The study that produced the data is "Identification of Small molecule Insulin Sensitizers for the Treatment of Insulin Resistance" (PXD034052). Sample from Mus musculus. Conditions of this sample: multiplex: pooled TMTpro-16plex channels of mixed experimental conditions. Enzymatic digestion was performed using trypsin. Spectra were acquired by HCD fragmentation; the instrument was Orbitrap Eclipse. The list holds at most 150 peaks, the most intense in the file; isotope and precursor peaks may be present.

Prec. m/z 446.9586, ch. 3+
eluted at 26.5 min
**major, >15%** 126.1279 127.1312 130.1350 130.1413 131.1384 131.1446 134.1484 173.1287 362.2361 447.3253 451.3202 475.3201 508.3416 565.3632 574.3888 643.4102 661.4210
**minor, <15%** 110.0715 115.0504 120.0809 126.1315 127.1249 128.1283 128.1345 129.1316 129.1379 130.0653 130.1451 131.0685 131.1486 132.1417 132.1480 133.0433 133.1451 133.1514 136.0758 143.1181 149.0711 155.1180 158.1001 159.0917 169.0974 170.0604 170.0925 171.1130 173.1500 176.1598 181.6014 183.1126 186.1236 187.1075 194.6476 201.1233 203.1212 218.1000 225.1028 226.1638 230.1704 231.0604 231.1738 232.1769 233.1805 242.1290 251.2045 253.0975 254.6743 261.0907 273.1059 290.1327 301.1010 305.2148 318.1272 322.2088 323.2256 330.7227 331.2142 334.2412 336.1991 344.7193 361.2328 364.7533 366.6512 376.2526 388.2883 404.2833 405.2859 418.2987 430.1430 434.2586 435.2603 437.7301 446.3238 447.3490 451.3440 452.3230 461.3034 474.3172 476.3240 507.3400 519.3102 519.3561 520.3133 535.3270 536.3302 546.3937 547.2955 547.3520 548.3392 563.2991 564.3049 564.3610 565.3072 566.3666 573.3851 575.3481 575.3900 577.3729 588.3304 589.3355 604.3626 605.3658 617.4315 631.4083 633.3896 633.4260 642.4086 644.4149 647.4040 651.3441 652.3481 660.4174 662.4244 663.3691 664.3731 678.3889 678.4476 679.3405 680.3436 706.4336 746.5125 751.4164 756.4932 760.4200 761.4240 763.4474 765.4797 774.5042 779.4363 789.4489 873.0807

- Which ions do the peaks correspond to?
  115.05,internal GG
126.13,reporter
126.13,reporter
127.12,reporter
127.13,reporter
128.13,reporter
128.13,reporter
129.13,reporter
129.14,reporter
130.14,reporter
130.14,reporter
130.15,reporter
131.14,reporter
131.14,reporter
131.15,reporter
132.14,reporter
132.15,reporter
133.15,reporter
133.15,reporter
134.15,reporter
143.12,internal LG-CO
169.10,internal VS-H2O
171.11,internal LG
173.13,internal SL-CO
183.11,internal SL-H2O
187.11,internal VS
201.12,internal SL
226.16,y1++
254.67,y2++
305.21,cleaved tag
331.21,y4-NH3++
334.24,a1+
362.24,b1+
451.32,y1+
452.32,y1+ 13C
475.32,b2+
476.32,b2+ 13C
508.34,y2+
546.39,a3+
547.35,y3-H2O+
548.34,y3-NH3+
565.36,y3+
566.37,y3+ 13C
574.39,b3+
575.39,b3+ 13C
633.43,a4+
643.41,b4-H2O+
644.41,b4-H2O+ 13C
661.42,b4+
662.42,b4+ 13C
678.45,y4+
746.51,a5+
756.49,b5-H2O+
765.48,y5+
774.50,b5+

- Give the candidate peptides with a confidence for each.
  [TMTpro]-GLVSLGGK[TMTpro]
Estimated confidence: 0.99